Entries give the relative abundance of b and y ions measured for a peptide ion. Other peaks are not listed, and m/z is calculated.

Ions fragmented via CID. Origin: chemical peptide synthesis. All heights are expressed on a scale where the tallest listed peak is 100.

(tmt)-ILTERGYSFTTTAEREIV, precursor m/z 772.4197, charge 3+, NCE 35
peak_mz=900.4725 height=100.0 assignment=b14++
peak_mz=686.4286 height=96.0 assignment=b4
peak_mz=987.0024 height=76.0 assignment=y17++
peak_mz=815.4152 height=64.0 assignment=y14++
peak_mz=557.3860 height=52.0 assignment=b3
peak_mz=516.3140 height=48.0 assignment=y4
peak_mz=648.8611 height=40.0 assignment=b9++
peak_mz=800.4326 height=36.0 assignment=b12++
peak_mz=835.9512 height=36.0 assignment=b13++
peak_mz=343.2543 height=32.0 assignment=b1
peak_mz=421.7685 height=32.0 assignment=b5++
peak_mz=716.3937 height=32.0 assignment=y6
peak_mz=918.4891 height=32.0 assignment=y8
peak_mz=930.4603 height=32.0 assignment=y16++
peak_mz=575.3269 height=28.0 assignment=b8++
peak_mz=749.9088 height=28.0 assignment=b11++
peak_mz=817.4414 height=28.0 assignment=y7
peak_mz=1019.5367 height=28.0 assignment=y9
peak_mz=699.3849 height=24.0 assignment=b10++
peak_mz=737.3646 height=24.0 assignment=y13++
peak_mz=459.7482 height=20.0 assignment=y8++
peak_mz=456.3383 height=16.0 assignment=b2
peak_mz=645.3566 height=16.0 assignment=y5
peak_mz=627.3223 height=12.0 assignment=y11++
peak_mz=708.8539 height=12.0 assignment=y12++
peak_mz=978.5231 height=12.0 assignment=b15++
peak_mz=1166.6052 height=12.0 assignment=y10
peak_mz=231.1703 height=8.0 assignment=y2
peak_mz=450.2792 height=8.0 assignment=b6++
peak_mz=531.8109 height=8.0 assignment=b7++
peak_mz=583.8062 height=8.0 assignment=y10++
peak_mz=879.9365 height=8.0 assignment=y15++
peak_mz=899.5512 height=8.0 assignment=b6
peak_mz=1062.6145 height=8.0 assignment=b7
peak_mz=1253.6372 height=8.0 assignment=y11
peak_mz=1473.7220 height=8.0 assignment=y13
peak_mz=1043.0443 height=4.0 assignment=b16++
peak_mz=1149.6465 height=4.0 assignment=b8

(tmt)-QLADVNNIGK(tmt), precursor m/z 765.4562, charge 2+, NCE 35
peak_mz=657.3769 height=100.0 assignment=b4
peak_mz=873.5355 height=78.0 assignment=y6
peak_mz=756.4453 height=74.0 assignment=b5
peak_mz=433.2972 height=34.0 assignment=y2
peak_mz=1172.6836 height=32.0 assignment=y9
peak_mz=358.2288 height=30.0 assignment=b1
peak_mz=1059.5996 height=30.0 assignment=y8
peak_mz=988.5625 height=27.0 assignment=y7
peak_mz=1097.6152 height=24.0 assignment=b8
peak_mz=471.3128 height=22.0 assignment=b2
peak_mz=774.4671 height=21.0 assignment=y5
peak_mz=542.3500 height=20.0 assignment=b3
peak_mz=984.5312 height=18.0 assignment=b7
peak_mz=546.3813 height=13.0 assignment=y3
peak_mz=660.4242 height=13.0 assignment=y4
peak_mz=870.4882 height=11.0 assignment=b6
peak_mz=376.2757 height=7.0 assignment=y1
peak_mz=1154.6367 height=7.0 assignment=b9

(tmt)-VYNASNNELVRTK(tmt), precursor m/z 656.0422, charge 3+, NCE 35
peak_mz=819.4441 height=100.0 assignment=y12++
peak_mz=737.9124 height=25.6 assignment=y11++
peak_mz=376.2757 height=23.1 assignment=y1
peak_mz=423.2921 height=23.1 assignment=y5++
peak_mz=477.3234 height=20.5 assignment=y2
peak_mz=329.2386 height=17.9 assignment=b1
peak_mz=677.3820 height=15.4 assignment=b4
peak_mz=606.3448 height=12.8 assignment=b3
peak_mz=680.8909 height=12.8 assignment=y10++
peak_mz=745.4017 height=10.3 assignment=b11++
peak_mz=764.4140 height=10.3 assignment=b5
peak_mz=1121.5425 height=10.3 assignment=b8
peak_mz=492.3019 height=7.7 assignment=b2
peak_mz=645.3724 height=7.7 assignment=y9++
peak_mz=795.9255 height=7.7 assignment=b12++
peak_mz=878.4570 height=7.7 assignment=b6
peak_mz=487.8134 height=5.1 assignment=y6++
peak_mz=544.8349 height=5.1 assignment=y7++
peak_mz=601.8564 height=5.1 assignment=y8++
peak_mz=732.4929 height=5.1 assignment=y4
peak_mz=845.5770 height=2.6 assignment=y5
peak_mz=992.4999 height=2.6 assignment=b7
peak_mz=1234.6266 height=2.6 assignment=b9

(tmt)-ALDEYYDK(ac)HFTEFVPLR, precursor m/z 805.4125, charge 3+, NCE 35
peak_mz=1008.5513 height=100.0 assignment=y8
peak_mz=861.4828 height=93.0 assignment=y7
peak_mz=658.3609 height=80.0 assignment=b4
peak_mz=1099.5145 height=74.0 assignment=b7
peak_mz=703.8431 height=68.0 assignment=b9++
peak_mz=965.9567 height=55.0 assignment=b13++
peak_mz=1015.4909 height=54.0 assignment=b14++
peak_mz=1269.6200 height=54.0 assignment=b8
peak_mz=892.4225 height=40.0 assignment=b12++
peak_mz=385.2558 height=39.0 assignment=y3
peak_mz=631.3926 height=34.0 assignment=y5
peak_mz=529.3184 height=30.0 assignment=b3
peak_mz=777.3773 height=29.0 assignment=b10++
peak_mz=760.4352 height=27.0 assignment=y6
peak_mz=1145.6102 height=26.0 assignment=y9
peak_mz=821.4243 height=19.0 assignment=b5
peak_mz=573.3087 height=18.0 assignment=y9++
peak_mz=943.4596 height=17.0 assignment=y14++
peak_mz=984.4876 height=16.0 assignment=b6
peak_mz=1120.5593 height=15.0 assignment=b16++
peak_mz=878.9383 height=14.0 assignment=y13++
peak_mz=827.9012 height=13.0 assignment=b11++
peak_mz=484.3242 height=12.0 assignment=y4
peak_mz=715.8750 height=7.0 assignment=y11++
peak_mz=1057.5151 height=5.0 assignment=y16++
peak_mz=414.2914 height=4.0 assignment=b2
peak_mz=635.3137 height=4.0 assignment=b8++
peak_mz=301.2073 height=3.0 assignment=b1
peak_mz=504.7793 height=3.0 assignment=y8++
peak_mz=1430.7427 height=3.0 assignment=y11
peak_mz=797.4066 height=2.0 assignment=y12++
peak_mz=1000.9731 height=2.0 assignment=y15++
peak_mz=1064.0172 height=2.0 assignment=b15++
peak_mz=1315.7157 height=2.0 assignment=y10
peak_mz=1406.6790 height=2.0 assignment=b9

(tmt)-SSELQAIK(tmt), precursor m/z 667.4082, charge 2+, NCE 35
peak_mz=376.2757 height=100.0 assignment=y1
peak_mz=533.2769 height=79.0 assignment=b3
peak_mz=845.4566 height=76.0 assignment=b6
peak_mz=560.3969 height=65.0 assignment=y3
peak_mz=774.4195 height=65.0 assignment=b5
peak_mz=958.5406 height=65.0 assignment=b7
peak_mz=801.5396 height=61.0 assignment=y5
peak_mz=489.3598 height=50.0 assignment=y2
peak_mz=646.3609 height=48.0 assignment=b4
peak_mz=688.4555 height=38.0 assignment=y4
peak_mz=1017.6142 height=28.0 assignment=y7
peak_mz=930.5822 height=20.0 assignment=y6
peak_mz=317.2022 height=16.0 assignment=b1
peak_mz=404.2343 height=13.0 assignment=b2

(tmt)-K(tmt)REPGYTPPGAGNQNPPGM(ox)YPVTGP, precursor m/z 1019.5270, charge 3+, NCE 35
peak_mz=1294.1600 height=100.0 assignment=b20++
peak_mz=1392.2206 height=51.0 assignment=b22++
peak_mz=956.5257 height=50.0 assignment=b14++
peak_mz=1212.6283 height=40.0 assignment=b19++
peak_mz=645.8821 height=30.0 assignment=b7++
peak_mz=1031.4867 height=28.0 assignment=y10
peak_mz=1062.0735 height=20.0 assignment=b16++
peak_mz=892.4964 height=16.0 assignment=b13++
peak_mz=1442.7445 height=13.0 assignment=b23++
peak_mz=872.5718 height=12.0 assignment=b3
peak_mz=1290.7571 height=12.0 assignment=b7
peak_mz=806.9642 height=11.0 assignment=b11++
peak_mz=934.4339 height=10.0 assignment=y9
peak_mz=470.2609 height=9.0 assignment=y5
peak_mz=969.6246 height=9.0 assignment=b4
peak_mz=771.4457 height=8.0 assignment=b10++
peak_mz=1139.1106 height=8.0 assignment=b18++
peak_mz=1471.2551 height=8.0 assignment=b24++
peak_mz=587.4281 height=7.0 assignment=b1
peak_mz=835.4749 height=7.0 assignment=b12++
peak_mz=633.3243 height=6.0 assignment=y6
peak_mz=1766.8167 height=6.0 assignment=y18
peak_mz=595.3583 height=5.0 assignment=b6++
peak_mz=742.9349 height=4.0 assignment=b9++
peak_mz=743.5292 height=4.0 assignment=b2
peak_mz=837.3811 height=4.0 assignment=y8
peak_mz=1145.5295 height=4.0 assignment=y11
peak_mz=1189.7094 height=4.0 assignment=b6
peak_mz=1273.5881 height=4.0 assignment=y12
peak_mz=1444.6526 height=3.0 assignment=y14
peak_mz=436.7896 height=2.0 assignment=b3++
peak_mz=694.4086 height=2.0 assignment=b8++
peak_mz=780.3597 height=2.0 assignment=y7
peak_mz=1110.6000 height=2.0 assignment=b17++
peak_mz=513.8267 height=1.0 assignment=b5++
peak_mz=1342.6864 height=1.0 assignment=b21++
peak_mz=1387.8098 height=1.0 assignment=b8
peak_mz=1867.8644 height=1.0 assignment=y19

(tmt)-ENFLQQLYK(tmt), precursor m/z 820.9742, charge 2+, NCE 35
peak_mz=539.3391 height=100.0 assignment=y2
peak_mz=733.4082 height=78.0 assignment=b4
peak_mz=989.5254 height=71.0 assignment=b6
peak_mz=652.4232 height=70.0 assignment=y3
peak_mz=861.4668 height=70.0 assignment=b5
peak_mz=620.3242 height=68.0 assignment=b3
peak_mz=1102.6094 height=68.0 assignment=b7
peak_mz=908.5403 height=66.0 assignment=y5
peak_mz=376.2757 height=65.0 assignment=y1
peak_mz=780.4817 height=59.0 assignment=y4
peak_mz=1265.6727 height=53.0 assignment=b8
peak_mz=1021.6243 height=52.0 assignment=y6
peak_mz=1282.7357 height=48.0 assignment=y8
peak_mz=473.2557 height=35.0 assignment=b2
peak_mz=359.2128 height=32.0 assignment=b1
peak_mz=1168.6927 height=26.0 assignment=y7

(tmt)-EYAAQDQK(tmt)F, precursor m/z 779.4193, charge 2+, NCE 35
peak_mz=907.4359 height=100.0 assignment=b6
peak_mz=651.4027 height=83.0 assignment=y3
peak_mz=696.8798 height=58.0 assignment=b8++
peak_mz=593.3132 height=26.0 assignment=b3
peak_mz=522.2761 height=23.0 assignment=b2
peak_mz=1036.5625 height=23.0 assignment=y7
peak_mz=965.5254 height=22.0 assignment=y6
peak_mz=359.2128 height=21.0 assignment=b1
peak_mz=664.3503 height=20.0 assignment=b4
peak_mz=1199.6259 height=19.0 assignment=y8
peak_mz=523.3442 height=16.0 assignment=y2
peak_mz=894.4882 height=12.0 assignment=y5
peak_mz=766.4297 height=11.0 assignment=y4
peak_mz=792.4089 height=10.0 assignment=b5
peak_mz=1035.4945 height=8.0 assignment=b7
peak_mz=600.3165 height=1.0 assignment=y8++

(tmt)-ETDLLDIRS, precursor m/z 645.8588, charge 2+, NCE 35
peak_mz=916.4825 height=100.0 assignment=b6
peak_mz=375.2350 height=81.0 assignment=y3
peak_mz=575.2874 height=23.0 assignment=b3
peak_mz=716.4301 height=15.0 assignment=y6
peak_mz=593.3375 height=11.0 assignment=b8++
peak_mz=603.3461 height=4.0 assignment=y5
peak_mz=688.3715 height=3.0 assignment=b4
peak_mz=801.4556 height=3.0 assignment=b5
peak_mz=359.2128 height=2.0 assignment=b1
peak_mz=460.2605 height=2.0 assignment=b2
peak_mz=932.5048 height=2.0 assignment=y8
peak_mz=1029.5665 height=1.0 assignment=b7

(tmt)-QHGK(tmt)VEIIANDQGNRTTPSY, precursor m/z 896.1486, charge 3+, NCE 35
peak_mz=832.4802 height=100.0 assignment=b11++
peak_mz=569.3427 height=74.0 assignment=b6++
peak_mz=625.8847 height=58.0 assignment=b7++
peak_mz=682.4268 height=52.0 assignment=b8++
peak_mz=1023.4854 height=42.0 assignment=y9
peak_mz=774.9667 height=37.0 assignment=b10++
peak_mz=1161.1399 height=37.0 assignment=b17++
peak_mz=1165.1085 height=25.0 assignment=y19++
peak_mz=717.9453 height=22.0 assignment=b9++
peak_mz=1323.5924 height=21.0 assignment=y12
peak_mz=1096.5791 height=18.0 assignment=y18++
peak_mz=1138.5123 height=17.0 assignment=y10
peak_mz=1252.5553 height=14.0 assignment=y11
peak_mz=504.8214 height=13.0 assignment=b5++
peak_mz=718.8419 height=13.0 assignment=y13++
peak_mz=775.3839 height=12.0 assignment=y14++
peak_mz=1253.1824 height=10.0 assignment=b19++
peak_mz=1436.6764 height=10.0 assignment=y13
peak_mz=358.2288 height=9.0 assignment=b1
peak_mz=366.1660 height=9.0 assignment=y3
peak_mz=455.2872 height=9.0 assignment=b4++
peak_mz=1060.0923 height=6.0 assignment=b15++
peak_mz=1549.7605 height=6.0 assignment=y14
peak_mz=495.2877 height=5.0 assignment=b2
peak_mz=626.7812 height=5.0 assignment=y11++
peak_mz=838.4053 height=5.0 assignment=y7
peak_mz=982.0417 height=5.0 assignment=b14++
peak_mz=467.2137 height=4.0 assignment=y4
peak_mz=925.0203 height=4.0 assignment=b13++
peak_mz=1008.6355 height=4.0 assignment=b5
peak_mz=1110.6161 height=4.0 assignment=b16++
peak_mz=724.3624 height=3.0 assignment=y6
peak_mz=1137.6781 height=3.0 assignment=b6
peak_mz=1250.7621 height=3.0 assignment=b7
peak_mz=1663.9531 height=3.0 assignment=b11
peak_mz=552.3091 height=2.0 assignment=b3
peak_mz=839.9052 height=2.0 assignment=y15++
peak_mz=1209.6664 height=2.0 assignment=b18++
peak_mz=1363.8462 height=2.0 assignment=b8
peak_mz=1678.8031 height=2.0 assignment=y15
peak_mz=909.5671 height=1.0 assignment=b4
peak_mz=1068.0684 height=1.0 assignment=y17++
peak_mz=1434.8833 height=1.0 assignment=b9
peak_mz=1777.8715 height=1.0 assignment=y16

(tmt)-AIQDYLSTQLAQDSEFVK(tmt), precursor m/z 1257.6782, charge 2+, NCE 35
peak_mz=657.3769 height=100.0 assignment=b4
peak_mz=838.4872 height=90.0 assignment=y5
peak_mz=1676.8693 height=82.0 assignment=b13
peak_mz=1857.9796 height=72.0 assignment=y14
peak_mz=933.5243 height=67.0 assignment=b6
peak_mz=1581.8322 height=65.0 assignment=y12
peak_mz=1152.6099 height=58.0 assignment=y8
peak_mz=820.4402 height=57.0 assignment=b5
peak_mz=1362.7467 height=37.0 assignment=b10
peak_mz=1494.8002 height=33.0 assignment=y11
peak_mz=622.4125 height=32.0 assignment=y3
peak_mz=1433.7838 height=31.0 assignment=b11
peak_mz=1081.5728 height=30.0 assignment=y7
peak_mz=1694.9163 height=29.0 assignment=y13
peak_mz=1020.5563 height=28.0 assignment=b7
peak_mz=953.5141 height=26.0 assignment=y6
peak_mz=1393.7524 height=20.0 assignment=y10
peak_mz=376.2757 height=18.0 assignment=y1
peak_mz=1265.6938 height=18.0 assignment=y9
peak_mz=1892.9438 height=18.0 assignment=b15
peak_mz=542.3500 height=17.0 assignment=b3
peak_mz=1561.8423 height=15.0 assignment=b12
peak_mz=475.3441 height=14.0 assignment=y2
peak_mz=1121.6040 height=10.0 assignment=b8
peak_mz=414.2914 height=9.0 assignment=b2
peak_mz=1973.0065 height=9.0 assignment=y15
peak_mz=751.4551 height=6.0 assignment=y4
peak_mz=1763.9014 height=4.0 assignment=b14
peak_mz=929.4934 height=3.0 assignment=y14++
peak_mz=1107.5782 height=3.0 assignment=y17++
peak_mz=791.4197 height=1.0 assignment=y12++